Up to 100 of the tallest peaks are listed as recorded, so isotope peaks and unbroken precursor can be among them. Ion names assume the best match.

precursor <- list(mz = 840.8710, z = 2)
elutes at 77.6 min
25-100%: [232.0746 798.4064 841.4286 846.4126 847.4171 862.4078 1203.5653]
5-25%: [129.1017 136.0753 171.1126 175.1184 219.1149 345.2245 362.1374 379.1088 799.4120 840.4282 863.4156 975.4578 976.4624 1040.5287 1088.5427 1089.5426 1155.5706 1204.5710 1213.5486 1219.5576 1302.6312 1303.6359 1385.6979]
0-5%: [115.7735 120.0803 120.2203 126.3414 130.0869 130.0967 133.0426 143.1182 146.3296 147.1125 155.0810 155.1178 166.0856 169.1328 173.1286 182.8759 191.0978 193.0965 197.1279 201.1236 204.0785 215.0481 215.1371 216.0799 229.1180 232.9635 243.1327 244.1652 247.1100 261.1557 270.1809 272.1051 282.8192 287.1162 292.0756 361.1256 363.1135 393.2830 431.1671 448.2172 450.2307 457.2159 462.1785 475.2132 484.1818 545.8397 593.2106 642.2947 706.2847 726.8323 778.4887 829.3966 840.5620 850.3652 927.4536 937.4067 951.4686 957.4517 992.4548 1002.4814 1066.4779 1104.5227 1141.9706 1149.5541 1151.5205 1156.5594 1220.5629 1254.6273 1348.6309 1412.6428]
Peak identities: {"175.1184": "y1 +R", "345.2245": "y3 +AV", "846.4126": "y8", "975.4578": "y9 +E", "1088.5427": "y10 +L", "1203.5653": "y11 +D", "1302.6312": "y12 +V", "232.0746": "b2 +AC[+57.0215]", "379.1088": "b3 +M[+15.9949]", "593.2106": "b5 +VD", "706.2847": "b6 +L", "957.4517": "y9-H2O", "642.2947": "b6-CH4SO", "204.0785": "a2", "143.1182": "int. AV-CO", "155.0810": "int. PG", "171.1126": "int. AV", "201.1236": "int. DL-CO", "215.1371": "int. LE-CO", "219.1149": "int. M[+15.9949]V-CO", "229.1180": "int. DL", "243.1327": "int. LE", "247.1100": "int. M[+15.9949]V", "362.1374": "int. M[+15.9949]VD", "133.0426": "Imm-C(cam)", "847.4171": "y8 isotope", "976.4624": "y9 isotope", "1089.5426": "y10 isotope", "1204.5710": "y11 isotope", "1303.6359": "y12 isotope"}
Putative IDs:
  AC[+57.0215]M[+15.9949]VDLEPGTMDAVR (very high)
Modified residues: carbamidomethylation on C2 and oxidation on M3; Formula: C67H113N19O25S3; Monoisotopic mass: 1679.7317 Da; Precursor error: -2.5 ppm; Matched intensity: 56%; Cleavages seen: 8 of 14; Protein's organism: Mytilus edulis; Order taken from the database: A1-C2, P8-D12, A13-V14

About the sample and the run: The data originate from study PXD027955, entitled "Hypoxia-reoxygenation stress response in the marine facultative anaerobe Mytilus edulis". The sample comes from Mytilus edulis. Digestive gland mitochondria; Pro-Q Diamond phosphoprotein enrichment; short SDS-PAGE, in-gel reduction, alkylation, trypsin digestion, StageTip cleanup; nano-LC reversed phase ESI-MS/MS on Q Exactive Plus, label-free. Protein cleavage by trypsin.